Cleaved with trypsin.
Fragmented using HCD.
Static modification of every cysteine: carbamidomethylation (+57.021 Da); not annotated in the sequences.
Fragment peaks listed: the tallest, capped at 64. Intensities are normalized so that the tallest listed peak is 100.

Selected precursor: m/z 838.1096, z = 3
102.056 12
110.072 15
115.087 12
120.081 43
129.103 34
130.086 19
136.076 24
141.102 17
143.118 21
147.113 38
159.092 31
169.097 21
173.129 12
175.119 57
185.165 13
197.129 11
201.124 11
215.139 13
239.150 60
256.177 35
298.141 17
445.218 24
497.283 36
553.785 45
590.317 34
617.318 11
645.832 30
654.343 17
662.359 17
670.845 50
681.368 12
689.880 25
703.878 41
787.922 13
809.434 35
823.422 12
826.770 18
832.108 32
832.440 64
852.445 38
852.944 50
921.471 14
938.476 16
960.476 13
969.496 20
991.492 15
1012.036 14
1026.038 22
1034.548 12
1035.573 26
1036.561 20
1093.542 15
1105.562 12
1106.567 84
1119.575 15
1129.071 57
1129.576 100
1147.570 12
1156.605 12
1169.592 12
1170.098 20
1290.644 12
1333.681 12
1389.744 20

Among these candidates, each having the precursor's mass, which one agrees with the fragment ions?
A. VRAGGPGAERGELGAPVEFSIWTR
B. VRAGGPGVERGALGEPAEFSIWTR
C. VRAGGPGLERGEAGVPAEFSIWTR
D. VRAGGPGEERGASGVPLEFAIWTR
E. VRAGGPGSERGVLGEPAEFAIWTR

Final answer: C, VRAGGPGLERGEAGVPAEFSIWTR.

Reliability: 99%
Peak identities:
y1 +R 175.12
y5 662.36
y6 +F 809.43
y7 +E 938.48
y9 +PA 1106.57
y9++ 553.79
y12 +AGV 1333.68
y21++ 1093.54
y22++ +A 1129.07
b2 +VR 256.18
b10++ 497.28
b12++ +GE 590.32
b14++ +AG 654.34
b15++ +V 703.88
b17++ +PA 787.92
b18++ +E 852.45
b20++ +FS 969.50
b21++ +I 1026.04
b23++ +WT 1169.59
y3-NH3 445.22
y8-H2O 991.49
b2-NH3 239.15
b13-NH3++ 617.32
b14-NH3 1290.64
b14-NH3++ 645.83
prec-H2O+++ 832.11
prec-NH3+++ 832.44
internal PA-CO 141.10
internal PA 169.10
internal SI-CO 173.13
internal VP 197.13
internal SI 201.12
internal PAE 298.14
immonium E 102.06
immonium F 120.08
immonium W 159.09
b18++ 13C 852.94
y22++ 13C 1129.58
b23++ 13C 1170.10